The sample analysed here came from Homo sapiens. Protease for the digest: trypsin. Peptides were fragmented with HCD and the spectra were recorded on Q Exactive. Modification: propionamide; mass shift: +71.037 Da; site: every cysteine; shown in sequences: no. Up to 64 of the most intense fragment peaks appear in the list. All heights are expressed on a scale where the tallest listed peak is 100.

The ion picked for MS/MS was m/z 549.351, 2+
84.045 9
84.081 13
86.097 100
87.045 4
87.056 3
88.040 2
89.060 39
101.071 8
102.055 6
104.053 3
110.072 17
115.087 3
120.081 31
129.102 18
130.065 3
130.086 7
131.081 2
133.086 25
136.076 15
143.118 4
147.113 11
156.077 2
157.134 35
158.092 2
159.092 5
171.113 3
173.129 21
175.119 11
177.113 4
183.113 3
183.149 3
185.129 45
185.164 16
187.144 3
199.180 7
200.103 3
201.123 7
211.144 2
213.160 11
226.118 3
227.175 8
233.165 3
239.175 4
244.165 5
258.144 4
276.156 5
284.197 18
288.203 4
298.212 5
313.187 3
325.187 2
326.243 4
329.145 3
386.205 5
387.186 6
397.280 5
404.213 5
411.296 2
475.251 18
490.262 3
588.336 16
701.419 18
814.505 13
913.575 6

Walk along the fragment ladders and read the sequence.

Charge 2+ and m/z 549.351 put the neutral mass of the precursor at 1096.687 Da.

In the y series, reading runs from the C-terminus and begins at water plus a proton (19.018):
y1 147.113: +128.095 = K
y2 276.156: +129.043 = E
y3 404.213: +128.057 = Q
y4 475.251: +71.038 = A
y5 588.336: +113.085 = L/I
y6 701.419: +113.083 = L/I
y7 814.505: +113.086 = L/I
y8 913.575: +99.070 = V
The whole peptide (MH+) lies 184.12 above the last y ion, matching possibly A + L/I (order not shown)

The b series is read from the N-terminus and starts from a proton (1.007):
b2 185.129: +184.122 = possibly A + L/I (order not shown)
b3 284.197: +99.068 = V
b4 397.280: +113.083 = L/I

These steps get as far as [184.122 Da]VLLLAQEK, leaving the gaps open. Any L could be I.

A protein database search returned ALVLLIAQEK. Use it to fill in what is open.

- AL: calculated 184.121, observed 184.122
Whole peptide: calculated 1096.686 Da, measured 1096.687.

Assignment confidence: 99%
Fragment matches:
84.045  imm E-H2O
84.081  imm K-NH3
86.097  imm L/I
101.071  imm Q
102.055  imm E
129.102  y1-H2O
130.086  y1-NH3
147.113  y1
157.134  a2
185.129  b2
185.164  internal-LV-CO
199.180  internal-LL-CO
200.103  internal-AQ
213.160  internal-LV
227.175  internal-LL
258.144  y2-H2O
276.156  y2
284.197  b3
298.212  internal-LIA
313.187  internal-IAQ
326.243  internal-LVL
329.145  internal-AQE
386.205  y3-H2O
387.186  y3-NH3
397.280  b4
404.213  y3
411.296  internal-LLIA
475.251  y4
588.336  y5
701.419  y6
814.505  y7
913.575  y8